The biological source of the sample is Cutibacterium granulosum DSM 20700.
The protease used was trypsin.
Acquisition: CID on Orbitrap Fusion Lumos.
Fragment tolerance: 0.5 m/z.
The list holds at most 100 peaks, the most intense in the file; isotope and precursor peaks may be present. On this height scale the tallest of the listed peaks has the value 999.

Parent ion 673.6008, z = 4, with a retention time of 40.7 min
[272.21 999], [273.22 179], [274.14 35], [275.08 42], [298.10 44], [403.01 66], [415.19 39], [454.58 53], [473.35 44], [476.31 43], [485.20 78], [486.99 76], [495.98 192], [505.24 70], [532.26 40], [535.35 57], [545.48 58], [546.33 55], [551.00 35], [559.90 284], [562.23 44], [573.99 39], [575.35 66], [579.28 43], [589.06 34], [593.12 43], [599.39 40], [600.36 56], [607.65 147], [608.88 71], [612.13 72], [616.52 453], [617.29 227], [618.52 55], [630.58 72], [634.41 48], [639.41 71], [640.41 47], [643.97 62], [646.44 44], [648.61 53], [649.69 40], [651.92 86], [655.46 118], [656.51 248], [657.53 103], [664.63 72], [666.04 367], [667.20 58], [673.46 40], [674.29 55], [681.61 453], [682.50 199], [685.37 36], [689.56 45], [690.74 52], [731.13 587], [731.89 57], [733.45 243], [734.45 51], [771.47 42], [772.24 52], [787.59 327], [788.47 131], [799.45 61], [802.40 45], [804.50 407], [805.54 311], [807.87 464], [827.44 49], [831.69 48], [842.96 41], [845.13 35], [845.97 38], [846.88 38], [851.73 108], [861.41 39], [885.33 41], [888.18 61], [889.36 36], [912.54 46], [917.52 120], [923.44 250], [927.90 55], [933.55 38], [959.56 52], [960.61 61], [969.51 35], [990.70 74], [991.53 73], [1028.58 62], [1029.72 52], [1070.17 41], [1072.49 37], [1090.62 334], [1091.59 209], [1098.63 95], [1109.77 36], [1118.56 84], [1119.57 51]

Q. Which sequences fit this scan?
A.
1. RVFSGSVAWQIVPAGTNPDKGHDPR, confident

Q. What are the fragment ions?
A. 272.21 y2, 681.61 y13^2+, 731.13 y14^2+, 787.59 y15^2+, 851.73 y16^2+, 634.41 b6, 733.45 b7, 804.50 b8, 990.70 b9, 495.98 b9^2+, 1118.56 b10, 559.90 b10^2+, 616.52 b11^2+, 666.04 b12^2+, 807.87 b23^3+, 734.45 b7 isotope

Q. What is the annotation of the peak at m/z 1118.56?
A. The peak at m/z 1118.56 belongs to b10, i.e. the first 10 residues (RVFSGSVAWQ), charge 1+.